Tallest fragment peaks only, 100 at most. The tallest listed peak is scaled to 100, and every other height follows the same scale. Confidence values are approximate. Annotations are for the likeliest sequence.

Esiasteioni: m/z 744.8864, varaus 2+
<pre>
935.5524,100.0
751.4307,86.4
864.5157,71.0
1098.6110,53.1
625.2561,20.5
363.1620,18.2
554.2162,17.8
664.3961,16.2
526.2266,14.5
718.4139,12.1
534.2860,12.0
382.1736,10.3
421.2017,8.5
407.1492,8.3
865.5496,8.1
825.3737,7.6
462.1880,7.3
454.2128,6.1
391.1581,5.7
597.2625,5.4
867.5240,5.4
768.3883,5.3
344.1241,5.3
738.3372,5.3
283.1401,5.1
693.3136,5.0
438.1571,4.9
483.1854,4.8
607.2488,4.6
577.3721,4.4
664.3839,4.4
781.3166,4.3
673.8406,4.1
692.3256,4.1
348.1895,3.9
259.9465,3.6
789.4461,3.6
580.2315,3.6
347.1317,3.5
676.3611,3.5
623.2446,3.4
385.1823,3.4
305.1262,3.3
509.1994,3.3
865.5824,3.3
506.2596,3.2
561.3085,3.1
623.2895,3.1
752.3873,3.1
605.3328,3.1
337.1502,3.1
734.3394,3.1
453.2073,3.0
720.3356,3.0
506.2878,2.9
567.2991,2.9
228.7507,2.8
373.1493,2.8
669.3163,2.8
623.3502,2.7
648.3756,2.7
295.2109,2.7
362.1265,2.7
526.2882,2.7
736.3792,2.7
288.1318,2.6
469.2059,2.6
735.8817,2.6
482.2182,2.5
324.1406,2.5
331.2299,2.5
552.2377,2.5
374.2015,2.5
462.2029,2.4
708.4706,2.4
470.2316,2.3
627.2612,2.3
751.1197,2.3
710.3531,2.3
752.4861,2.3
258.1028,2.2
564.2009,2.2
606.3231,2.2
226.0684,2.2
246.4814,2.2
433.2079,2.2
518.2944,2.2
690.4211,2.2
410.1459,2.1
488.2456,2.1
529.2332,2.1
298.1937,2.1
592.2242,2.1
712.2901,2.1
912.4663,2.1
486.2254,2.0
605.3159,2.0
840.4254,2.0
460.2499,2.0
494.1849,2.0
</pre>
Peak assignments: y9 935.5524; y7 751.4307; y8 864.5157; y10 1098.6110; b6 625.2561; a4 363.1620; b5 554.2162; y6 664.3961; a5 526.2266; int. AFY 382.1736; int. SSFV 421.2017; b8 825.3737; b4 391.1581; a6 597.2625; b7 738.3372; b6-H2O 607.2488; y5 577.3721; int. YAI 348.1895; int. AFYA 453.2073; b7-H2O 720.3356; b4-H2O 373.1493; y11^2 623.3502; prec-NH3^2 736.3792; prec-H2O^2 735.8817; y3 331.2299
Peptide call: GDAFYAISSFVIAK
Estimated probability: 99%
Competing matches: none in contention
Formula: C71H105N15O20
Mass error: -5.2 ppm
Intensity explained: 65%
Bonds covered: 8 of 13
Neutral mass: 1487.758 Da
Order not shown by the fragments: G1-A3, F10-V11, I12-K14

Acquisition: Digestion was done with trypsin. Spectra were recorded on timsTOF Pro using CID fragmentation.